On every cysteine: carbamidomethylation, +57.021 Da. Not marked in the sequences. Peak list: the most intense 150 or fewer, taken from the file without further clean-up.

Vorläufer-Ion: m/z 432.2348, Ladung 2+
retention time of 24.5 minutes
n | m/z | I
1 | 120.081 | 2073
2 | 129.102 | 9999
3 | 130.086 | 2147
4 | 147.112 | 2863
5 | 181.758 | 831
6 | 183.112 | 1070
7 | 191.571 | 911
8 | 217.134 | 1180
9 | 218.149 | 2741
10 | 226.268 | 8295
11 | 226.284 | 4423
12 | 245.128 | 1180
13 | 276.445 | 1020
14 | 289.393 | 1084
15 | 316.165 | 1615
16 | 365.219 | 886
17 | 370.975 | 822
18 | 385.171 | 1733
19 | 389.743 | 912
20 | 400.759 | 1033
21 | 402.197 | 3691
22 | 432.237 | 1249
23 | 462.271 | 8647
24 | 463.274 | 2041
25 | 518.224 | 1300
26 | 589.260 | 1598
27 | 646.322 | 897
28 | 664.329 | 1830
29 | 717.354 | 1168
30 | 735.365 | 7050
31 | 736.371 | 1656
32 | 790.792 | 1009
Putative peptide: KASDPFAK (0.99)
Theoretical neutral mass: 862.4549 Da; Mass error: +0.2 ppm; Explained intensity: 71%; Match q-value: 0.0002; Taxon: Chlamydomonas reinhardtii; Neutral mass: 862.455 Da
Identified fragments:
120.081 imm F
129.102 y1-H2O
130.086 y1-NH3
147.112 y1
183.112 b2-NH3
217.134 int. PF-CO
218.149 y2
245.128 int. PF
316.165 int. PFA
365.219 y3
385.171 b4-NH3
402.197 b4
432.237 parent++
462.271 y4
463.274 y4 13C
646.322 b6
664.329 y6
717.354 b7
735.365 y7
736.371 y7 13C

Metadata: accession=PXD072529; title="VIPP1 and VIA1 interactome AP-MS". The study's record names Synechocystis sp. PCC 6803 and Chlamydomonas reinhardtii. Sample conditions: extract: co-immunoprecipitation eluate, in-gel trypsin digest. Cleavage enzyme: trypsin. Fragmentation was done with HCD.